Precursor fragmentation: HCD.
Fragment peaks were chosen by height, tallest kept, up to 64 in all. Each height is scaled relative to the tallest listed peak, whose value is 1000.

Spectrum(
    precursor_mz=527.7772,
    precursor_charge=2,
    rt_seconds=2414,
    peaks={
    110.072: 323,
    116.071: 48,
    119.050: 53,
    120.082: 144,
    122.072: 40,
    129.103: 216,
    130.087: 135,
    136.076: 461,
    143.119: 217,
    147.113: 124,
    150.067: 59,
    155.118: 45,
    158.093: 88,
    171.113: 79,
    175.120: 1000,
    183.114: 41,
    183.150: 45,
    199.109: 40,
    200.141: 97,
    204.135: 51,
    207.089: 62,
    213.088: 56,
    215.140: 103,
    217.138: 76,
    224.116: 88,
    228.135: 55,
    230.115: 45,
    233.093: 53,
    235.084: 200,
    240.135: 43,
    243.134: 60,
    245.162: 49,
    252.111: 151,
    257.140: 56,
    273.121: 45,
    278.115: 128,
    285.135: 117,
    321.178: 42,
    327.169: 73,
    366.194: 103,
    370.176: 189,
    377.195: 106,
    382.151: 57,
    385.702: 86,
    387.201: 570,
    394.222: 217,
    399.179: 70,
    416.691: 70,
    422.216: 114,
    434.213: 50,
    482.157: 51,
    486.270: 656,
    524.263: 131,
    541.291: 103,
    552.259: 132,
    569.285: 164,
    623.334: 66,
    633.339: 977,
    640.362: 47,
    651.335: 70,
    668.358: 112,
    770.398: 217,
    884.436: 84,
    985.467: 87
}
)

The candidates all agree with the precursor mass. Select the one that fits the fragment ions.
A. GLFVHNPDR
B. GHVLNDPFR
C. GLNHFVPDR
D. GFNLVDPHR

Result: C, GLNHFVPDR. Matched fragment ions of the b and y series: 5 for A, 1 for B, 11 for C and 3 for D.

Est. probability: 99%
Matched peaks: imm(H) = 110.072, imm(F) = 120.082, a2 = 143.119, y1-NH3 = 158.093, b2 = 171.113, y1 = 175.120, int(LN-CO) = 200.141, int(PD) = 213.088, int(NH-CO) = 224.116, int(LN) = 228.135, int(NH) = 252.111, int(HF-CO) = 257.140, y2-NH3 = 273.121, int(HF) = 285.135, y3-NH3 = 370.176, y6²⁺ = 385.702, y3 = 387.201, a4 = 394.222, int(NHF) = 399.179, b4 = 422.216, y7-NH3²⁺ = 434.213, y4 = 486.270, a5 = 541.291, b5-NH3 = 552.259, b5 = 569.285, y5 = 633.339, a6 = 640.362, b6 = 668.358, y6 = 770.398, y7 = 884.436